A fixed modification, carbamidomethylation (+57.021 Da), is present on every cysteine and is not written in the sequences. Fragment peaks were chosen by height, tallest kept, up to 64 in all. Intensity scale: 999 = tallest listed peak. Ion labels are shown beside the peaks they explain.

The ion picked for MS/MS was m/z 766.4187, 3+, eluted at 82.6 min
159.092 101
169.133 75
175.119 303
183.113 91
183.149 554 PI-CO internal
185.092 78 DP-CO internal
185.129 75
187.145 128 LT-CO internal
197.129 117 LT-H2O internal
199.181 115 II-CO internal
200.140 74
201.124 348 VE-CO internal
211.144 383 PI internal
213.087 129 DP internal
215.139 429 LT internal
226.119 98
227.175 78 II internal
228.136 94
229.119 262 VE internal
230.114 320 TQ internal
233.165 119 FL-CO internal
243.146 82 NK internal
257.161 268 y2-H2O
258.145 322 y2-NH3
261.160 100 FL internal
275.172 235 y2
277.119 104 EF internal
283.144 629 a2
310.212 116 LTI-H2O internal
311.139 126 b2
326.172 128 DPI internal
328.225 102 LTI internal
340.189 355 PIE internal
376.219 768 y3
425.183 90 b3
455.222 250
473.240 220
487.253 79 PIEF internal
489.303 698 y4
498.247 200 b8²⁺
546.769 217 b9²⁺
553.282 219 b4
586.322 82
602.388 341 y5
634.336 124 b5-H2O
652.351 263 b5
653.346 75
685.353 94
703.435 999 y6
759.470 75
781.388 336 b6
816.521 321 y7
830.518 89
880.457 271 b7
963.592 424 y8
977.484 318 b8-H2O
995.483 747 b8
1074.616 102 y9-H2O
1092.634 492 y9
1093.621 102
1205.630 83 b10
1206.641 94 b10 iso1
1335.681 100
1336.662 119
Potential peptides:
1. FYNKVEVDPIEFLTIITQK | 99%
PTMs: none
Theoretical neutral mass: 2296.2355 Da
Share of listed intensity explained: 86%
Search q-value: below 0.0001
Source protein: Iron-sulfur cluster formation ABC transporter ATP-binding subunit (sufC, A0A6B9XU34)
Organism: Phaeodactylum tricornutum
Measured neutral mass: 2296.234 Da
Residues the ladder does not order: F1-Y2, Q18-K19

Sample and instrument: Material from Phaeodactylum tricornutum was analysed. Recorded for this sample: material: cells. The proteins had been digested by trypsin. Acquisition was done on Q Exactive Plus.